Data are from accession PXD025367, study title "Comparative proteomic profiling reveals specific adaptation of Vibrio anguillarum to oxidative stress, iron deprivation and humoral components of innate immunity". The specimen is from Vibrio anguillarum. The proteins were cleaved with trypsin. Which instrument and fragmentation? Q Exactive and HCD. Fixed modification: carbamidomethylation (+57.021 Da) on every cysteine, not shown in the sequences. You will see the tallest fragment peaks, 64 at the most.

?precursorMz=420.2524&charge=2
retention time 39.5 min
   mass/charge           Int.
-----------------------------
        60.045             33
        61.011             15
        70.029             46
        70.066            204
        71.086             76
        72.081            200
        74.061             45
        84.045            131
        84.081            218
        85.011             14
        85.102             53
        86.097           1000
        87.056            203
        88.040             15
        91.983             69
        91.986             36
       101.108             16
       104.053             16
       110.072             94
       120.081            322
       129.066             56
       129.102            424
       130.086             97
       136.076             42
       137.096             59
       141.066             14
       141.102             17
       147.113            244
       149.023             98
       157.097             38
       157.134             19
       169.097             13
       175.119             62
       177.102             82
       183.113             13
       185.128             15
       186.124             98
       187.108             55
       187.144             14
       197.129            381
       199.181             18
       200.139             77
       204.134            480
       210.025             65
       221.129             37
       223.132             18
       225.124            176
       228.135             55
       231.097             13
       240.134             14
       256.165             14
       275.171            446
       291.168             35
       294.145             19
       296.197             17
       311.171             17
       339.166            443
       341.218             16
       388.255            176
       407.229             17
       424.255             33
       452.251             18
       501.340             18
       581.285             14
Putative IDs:
1) (pyro)-QLNLLAGK (confident, 99%)
Mods: cyclisation to pyroglutamate on the N-terminus
Formula: C38H66N10O11
Calculated mass: 838.4913 Da
Intensity explained: 71%
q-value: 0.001
Order taken from the database: Q1-L2
Ions assigned:
86.097,imm. L/I
204.134,y2
275.171,y3
339.166,b3
129.102,y1-H2O
197.129,a2
147.113,y1
84.081,imm. K-NH3
87.056,imm. N
388.255,y4
225.124,b2
84.045,a1
186.124,y2-H2O
130.086,y1-NH3
200.139,internal LN-CO
129.066,internal AG
187.108,y2-NH3
228.135,internal LN
424.255,a4
157.134,internal LA-CO
452.251,b4
501.340,y5
311.171,a3
101.108,imm. K
341.218,internal LNL
185.128,internal LA